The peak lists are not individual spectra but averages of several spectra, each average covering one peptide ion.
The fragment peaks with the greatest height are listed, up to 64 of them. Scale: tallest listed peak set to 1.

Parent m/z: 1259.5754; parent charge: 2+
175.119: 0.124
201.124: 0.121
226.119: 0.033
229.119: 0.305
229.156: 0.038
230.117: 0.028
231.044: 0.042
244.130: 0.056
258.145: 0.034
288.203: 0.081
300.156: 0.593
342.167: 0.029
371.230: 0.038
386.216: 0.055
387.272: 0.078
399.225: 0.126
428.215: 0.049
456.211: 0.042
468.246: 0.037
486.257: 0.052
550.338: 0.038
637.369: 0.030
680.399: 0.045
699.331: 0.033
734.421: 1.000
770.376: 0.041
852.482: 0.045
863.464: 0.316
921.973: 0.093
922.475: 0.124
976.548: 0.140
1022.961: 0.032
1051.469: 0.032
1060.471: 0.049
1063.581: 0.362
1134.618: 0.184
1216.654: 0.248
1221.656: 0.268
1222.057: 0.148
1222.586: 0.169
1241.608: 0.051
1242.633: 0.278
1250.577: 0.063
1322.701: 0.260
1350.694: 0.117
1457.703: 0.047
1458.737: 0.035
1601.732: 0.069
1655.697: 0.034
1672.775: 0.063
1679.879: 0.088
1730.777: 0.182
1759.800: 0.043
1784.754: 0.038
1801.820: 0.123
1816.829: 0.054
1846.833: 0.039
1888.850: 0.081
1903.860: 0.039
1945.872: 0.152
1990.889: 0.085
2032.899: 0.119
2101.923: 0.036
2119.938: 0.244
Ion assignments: 175.12 (y(1) +R), 288.20 (y(2) +L), 387.27 (y(3) +V), 550.34 (y(4) +Y), 637.37 (y(5) +S), 734.42 (y(6) +P), 863.46 (y(7) +E), 976.55 (y(8) +L), 1063.58 (y(9) +S), 1134.62 (y(10) +A), 1221.66 (y(11) +S), 1322.70 (y(12) +T), 1730.78 (y(13) +C(+305.07)), 1801.82 (y(14) +A), 1888.85 (y(15) +S), 1945.87 (y(16) +G), 2032.90 (y(17) +S), 2119.94 (y(18) +S), 1060.47 (y(18)^2), 229.12 (b(2) +DL), 300.16 (b(3) +A), 399.23 (b(4) +V), 486.26 (b(5) +S), 1655.70 (b(15)), 2101.92 (y(18)-18), 1051.47 (y(18)-18^2), 468.25 (b(5)-18), 699.33 (b(8)-18), 770.38 (b(9)-18), 201.12 (a(2)), 371.23 (a(4)), 1250.58 (p-18^2), 258.15 (int(AVS))
Sequence: DLAVSSGSAC(+305.07)TSASLEPSYVLR
Probability correct: 99%
Chemical formula: C103H168N28O41S2 | Bonds covered: 20 of 21 | Organism: Escherichia coli | Order not shown by the fragments: D1-L2

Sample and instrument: The origin of the sample is Escherichia coli. Fragmentation was done with HCD.